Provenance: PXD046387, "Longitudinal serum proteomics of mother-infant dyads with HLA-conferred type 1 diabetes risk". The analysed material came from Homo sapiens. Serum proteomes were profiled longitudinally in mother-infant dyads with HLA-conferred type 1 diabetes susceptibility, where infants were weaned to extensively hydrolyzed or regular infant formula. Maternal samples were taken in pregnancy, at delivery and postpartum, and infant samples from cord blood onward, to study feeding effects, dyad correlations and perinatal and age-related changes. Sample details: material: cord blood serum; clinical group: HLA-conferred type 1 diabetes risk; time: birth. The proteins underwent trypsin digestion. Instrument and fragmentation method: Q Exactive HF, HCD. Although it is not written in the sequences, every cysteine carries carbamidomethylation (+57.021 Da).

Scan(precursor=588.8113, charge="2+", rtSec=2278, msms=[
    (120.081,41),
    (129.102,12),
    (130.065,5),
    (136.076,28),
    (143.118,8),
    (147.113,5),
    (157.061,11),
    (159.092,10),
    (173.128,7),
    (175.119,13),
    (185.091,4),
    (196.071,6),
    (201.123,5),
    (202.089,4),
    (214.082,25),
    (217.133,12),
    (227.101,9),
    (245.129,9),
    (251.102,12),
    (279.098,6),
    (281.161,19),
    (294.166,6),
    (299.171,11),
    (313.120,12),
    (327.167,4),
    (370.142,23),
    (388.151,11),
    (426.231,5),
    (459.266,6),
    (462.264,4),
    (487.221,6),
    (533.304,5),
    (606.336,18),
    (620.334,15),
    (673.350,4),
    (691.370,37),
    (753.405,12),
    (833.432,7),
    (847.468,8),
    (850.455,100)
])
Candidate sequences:
1) [+27.9949]-QGIPFFGQVR - 0.90
Modifications: formylation on the N-terminus
Formula: C55H81N15O14
Calculated mass: 1175.6087 Da
Precursor mass error: -0.6 ppm
Share of listed intensity explained: 51%
Bonds covered: 7 of 9
Protein match: Alpha-2-macroglobulin (A2M, P01023)
Position in protein: 361-370
Organism: Homo sapiens
Residues whose order the peaks leave open: G7-V9
Peak annotations: y1 = 175.119, y4 = 459.266, y5 = 606.336, y6 = 753.405, y7 = 850.455, b1 = 157.061, b2 = 214.082, b3 = 327.167, y7-NH3 = 833.432, b2-H2O = 196.071, a3 = 299.171, PF-CO internal = 217.133, PF internal = 245.129, immonium F = 120.081